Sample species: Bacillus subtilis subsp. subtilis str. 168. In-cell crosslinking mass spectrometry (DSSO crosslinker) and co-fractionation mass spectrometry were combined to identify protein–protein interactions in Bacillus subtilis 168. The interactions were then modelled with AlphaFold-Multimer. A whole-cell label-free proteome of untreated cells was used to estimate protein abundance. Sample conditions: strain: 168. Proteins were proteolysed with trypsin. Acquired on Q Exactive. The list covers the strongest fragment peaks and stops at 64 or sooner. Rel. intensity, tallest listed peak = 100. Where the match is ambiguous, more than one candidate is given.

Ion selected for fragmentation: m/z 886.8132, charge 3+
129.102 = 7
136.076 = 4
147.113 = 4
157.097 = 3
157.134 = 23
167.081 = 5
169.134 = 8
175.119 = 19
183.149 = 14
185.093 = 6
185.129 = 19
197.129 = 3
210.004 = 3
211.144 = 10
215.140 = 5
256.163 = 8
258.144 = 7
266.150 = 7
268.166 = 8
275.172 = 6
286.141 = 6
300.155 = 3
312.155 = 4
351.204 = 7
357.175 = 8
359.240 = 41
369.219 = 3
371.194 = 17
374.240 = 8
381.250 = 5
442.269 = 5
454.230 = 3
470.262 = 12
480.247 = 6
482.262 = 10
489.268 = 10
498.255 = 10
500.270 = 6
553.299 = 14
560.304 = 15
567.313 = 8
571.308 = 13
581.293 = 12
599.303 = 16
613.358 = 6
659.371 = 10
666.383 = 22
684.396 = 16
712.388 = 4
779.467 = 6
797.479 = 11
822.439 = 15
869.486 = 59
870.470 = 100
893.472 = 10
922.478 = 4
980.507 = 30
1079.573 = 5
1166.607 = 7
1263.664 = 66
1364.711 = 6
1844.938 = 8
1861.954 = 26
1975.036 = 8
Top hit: AIADVTIIPIGTETPSVSAYVADVQK
Match confidence: firm
Modified residues: none
Formula: C119H196N28O40
Intensity explained: 62%
Cleavages seen: 20 of 25
Species: Bacillus subtilis
Order not fixed by the main ion series: A1-I2, P9-E13
Fragment annotation:
147.113 y1
275.172 y2
374.240 y3
489.268 y4
560.304 y5
659.371 y6
822.439 y7
893.472 y8
980.507 y9
1079.573 y10
1166.607 y11
1263.664 y12
1364.711 y13
1861.954 y18
1975.036 y19
185.129 b2
256.163 b3
371.194 b4
470.262 b5
571.308 b6
684.396 b7
797.479 b8
129.102 y1-H2O
258.144 y2-NH3
1844.938 y18-NH3
922.478 y18-H2O 2+
553.299 b6-H2O
666.383 b7-H2O
779.467 b8-H2O
157.134 a2
442.269 a5
157.097 internal PS-CO
167.081 internal PS-H2O
183.149 internal IP-CO
185.093 internal PS
197.129 internal TI-H2O
211.144 internal IP
215.140 internal TI
268.166 internal PIG
286.141 internal ADV
300.155 internal IAD
381.250 internal IPIG
498.255 internal PIGTE
599.303 internal PIGTET
136.076 immonium Y